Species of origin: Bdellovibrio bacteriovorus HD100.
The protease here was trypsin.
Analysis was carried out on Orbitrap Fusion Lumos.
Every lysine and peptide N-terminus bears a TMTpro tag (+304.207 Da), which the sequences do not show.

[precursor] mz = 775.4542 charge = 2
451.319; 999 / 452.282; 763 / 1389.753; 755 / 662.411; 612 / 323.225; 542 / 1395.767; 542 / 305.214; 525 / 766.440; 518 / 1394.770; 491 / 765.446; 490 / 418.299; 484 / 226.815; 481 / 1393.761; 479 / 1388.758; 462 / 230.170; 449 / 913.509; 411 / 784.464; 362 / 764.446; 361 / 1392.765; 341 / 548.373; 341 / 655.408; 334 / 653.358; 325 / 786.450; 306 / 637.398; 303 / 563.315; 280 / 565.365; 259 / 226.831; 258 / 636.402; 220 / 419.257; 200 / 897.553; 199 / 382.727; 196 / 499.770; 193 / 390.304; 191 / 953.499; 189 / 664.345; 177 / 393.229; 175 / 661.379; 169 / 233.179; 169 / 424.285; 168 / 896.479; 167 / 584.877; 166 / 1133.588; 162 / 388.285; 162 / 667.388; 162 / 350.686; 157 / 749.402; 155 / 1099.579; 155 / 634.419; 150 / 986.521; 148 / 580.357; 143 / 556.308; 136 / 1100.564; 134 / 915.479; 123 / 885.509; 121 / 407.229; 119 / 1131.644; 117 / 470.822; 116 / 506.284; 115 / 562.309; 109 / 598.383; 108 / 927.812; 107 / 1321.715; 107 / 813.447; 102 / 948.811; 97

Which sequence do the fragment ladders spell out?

Neutral mass 1548.894 Da (precursor m/z 775.4542, 2+).

y series, reading in from the C-terminus, initial value water plus a proton (19.018):
y1 451.319: +432.301 = K(+304.21)
y2 637.398: +186.079 = W
y3 784.464: +147.066 = F
y4 897.553: +113.089 = L/I
y6 1131.644: +234.091 = a gap that fits A + Y, or F + S (order open)
Difference between MH+ and the last y ion: 418.26 = N with the terminal +304.21

b series, N-terminal residue first, counted from a proton (1.007):
b1 419.257: +418.250 = N with the terminal +304.21
b2 506.284: +87.027 = S
b3 653.358: +147.074 = F
b4 766.440: +113.082 = L/I
b5 913.509: +147.069 = F
b6 1099.579: +186.070 = W
Interval from the last b ion to the full peptide (MH+ less H2O): 432.31 = K(+304.21)

The spectrum is assigned to NSFLFWK, calculated mass 1548.895 Da. Caveat: nothing in these steps tells L from I.

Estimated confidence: secure
Assigned peaks:
mz,ion
451.32,y1
305.21,intact tag
766.44,b4
913.51,b5
784.46,y3
653.36,b3
637.40,y2
419.26,b1
897.55,y4
896.48,b5-NH3
1099.58,b6
885.51,a5
1131.64,y6
506.28,b2